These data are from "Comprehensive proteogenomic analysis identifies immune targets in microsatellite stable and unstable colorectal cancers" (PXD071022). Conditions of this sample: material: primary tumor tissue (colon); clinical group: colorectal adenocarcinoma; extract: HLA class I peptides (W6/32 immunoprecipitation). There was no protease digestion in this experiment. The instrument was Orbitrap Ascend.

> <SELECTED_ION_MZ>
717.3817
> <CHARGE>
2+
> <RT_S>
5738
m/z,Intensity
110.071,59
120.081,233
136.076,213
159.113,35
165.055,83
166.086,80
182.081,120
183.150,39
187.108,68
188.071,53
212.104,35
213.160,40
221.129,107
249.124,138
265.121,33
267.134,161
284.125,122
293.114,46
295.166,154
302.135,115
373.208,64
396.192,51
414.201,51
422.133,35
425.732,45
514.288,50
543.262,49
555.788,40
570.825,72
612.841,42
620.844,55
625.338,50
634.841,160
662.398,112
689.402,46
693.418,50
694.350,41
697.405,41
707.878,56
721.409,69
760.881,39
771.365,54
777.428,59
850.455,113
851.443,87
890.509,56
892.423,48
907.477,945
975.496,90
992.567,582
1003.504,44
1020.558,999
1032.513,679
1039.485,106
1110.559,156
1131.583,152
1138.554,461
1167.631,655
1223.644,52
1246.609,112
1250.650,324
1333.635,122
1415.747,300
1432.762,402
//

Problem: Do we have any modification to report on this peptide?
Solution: No, there is none to report.

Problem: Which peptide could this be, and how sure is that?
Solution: ISRHNIEGIFTF (0.99)

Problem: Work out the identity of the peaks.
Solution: imm. H 110.07 | imm. F 120.08 | y1 166.09 | y2-H2O 249.12 | y2 267.13 | y3-H2O 396.19 | y3 414.20 | b7++ 425.73 | b11++ 634.84 | a6 693.42 | b6 721.41 | b7 850.46 | b8 907.48 | a9 992.57 | b9 1020.56 | b10 1167.63 | b11-H2O 1250.65

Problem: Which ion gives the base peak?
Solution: That peak, m/z 1020.558, is b9: the first 9 residues (ISRHNIEGI), charge 1+.